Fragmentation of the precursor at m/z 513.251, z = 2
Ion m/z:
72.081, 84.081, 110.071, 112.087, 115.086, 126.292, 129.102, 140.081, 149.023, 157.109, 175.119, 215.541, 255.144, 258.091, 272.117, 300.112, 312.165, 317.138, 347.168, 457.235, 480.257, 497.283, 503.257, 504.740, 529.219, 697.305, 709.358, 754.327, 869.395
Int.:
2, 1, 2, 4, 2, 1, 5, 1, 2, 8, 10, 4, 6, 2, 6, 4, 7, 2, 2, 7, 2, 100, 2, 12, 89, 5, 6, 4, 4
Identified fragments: 175.119 -> y(1); 497.283 -> y(5); 709.358 -> y(7); 869.395 -> y(8); 317.138 -> b(2); 529.219 -> b(4); 697.305 -> b(6); 754.327 -> b(7); 157.109 -> y(1)-H2O; 255.144 -> y(2)-NH3; 312.165 -> y(3)-NH3; 480.257 -> y(5)-NH3; 300.112 -> b(2)-NH3; 504.740 -> precursor-NH3 2+; 258.091 -> int C[+57.0215]P; 112.087 -> imm. R-NH3
Candidate: RC[+57.0215]PDPAGPR - very strong
PTMs: carbamidomethylation on C2
Molecular formula: C41H68N16O13S
Theoretical neutral mass: 1024.4872 Da
Matched intensity: 87%
Bond coverage: 6 of 8
Protein match: Imidazole glycerol phosphate synthase subunit HisF (hisF, Q0RFX2)
Protein positions: 128-136
Neutral mass: 1024.487 Da
Order not shown by the fragments: P3-D4, P5-A6

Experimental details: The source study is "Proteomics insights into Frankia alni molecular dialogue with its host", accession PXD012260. Origin (species): Frankia alni ACN14a. Sample details: strain: ACN14a. Protease used: trypsin. MS instrument: Q Exactive.